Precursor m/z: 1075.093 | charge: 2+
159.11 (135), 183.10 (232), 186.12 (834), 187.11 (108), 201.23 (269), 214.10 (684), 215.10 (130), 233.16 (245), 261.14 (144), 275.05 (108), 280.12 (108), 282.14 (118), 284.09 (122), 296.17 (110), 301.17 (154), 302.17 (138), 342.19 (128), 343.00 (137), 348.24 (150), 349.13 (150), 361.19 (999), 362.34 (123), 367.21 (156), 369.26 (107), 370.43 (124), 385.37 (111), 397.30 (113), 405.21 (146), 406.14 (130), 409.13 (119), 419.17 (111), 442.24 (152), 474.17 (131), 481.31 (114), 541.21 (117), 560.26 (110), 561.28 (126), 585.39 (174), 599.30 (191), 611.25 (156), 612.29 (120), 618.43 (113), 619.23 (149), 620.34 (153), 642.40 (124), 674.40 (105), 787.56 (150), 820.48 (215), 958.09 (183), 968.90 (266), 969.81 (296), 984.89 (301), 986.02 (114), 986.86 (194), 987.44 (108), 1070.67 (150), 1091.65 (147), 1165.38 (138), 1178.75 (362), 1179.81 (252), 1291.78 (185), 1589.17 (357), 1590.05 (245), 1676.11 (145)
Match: NVFISPLSISSALAMVLMGAK
Confidence: 75%
Alternatives: NVFISPLSLSSALAMVLMGAK 25%
Leucine and isoleucine cannot be told apart here.
Measured neutral mass: 2148.171 Da
Interpreted peaks, assuming the first: 275.05 -> y3 | 618.43 -> y6 | 820.48 -> y8 | 1091.65 -> y11 | 1178.75 -> y12 | 1291.78 -> y13 | 1589.17 -> y16 | 1676.11 -> y17 | 968.90 -> y19++ | 214.10 -> b2 | 361.19 -> b3 | 474.17 -> b4 | 561.28 -> b5 | 201.23 -> y2-NH3 | 186.12 -> a2 | 362.34 -> b3 isotope | 1179.81 -> y12 isotope | 1590.05 -> y16 isotope

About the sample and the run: The digestion used trypsin. Precursor fragmentation: HCD. Low-resolution MS/MS; allow 0.5 m/z on fragment masses.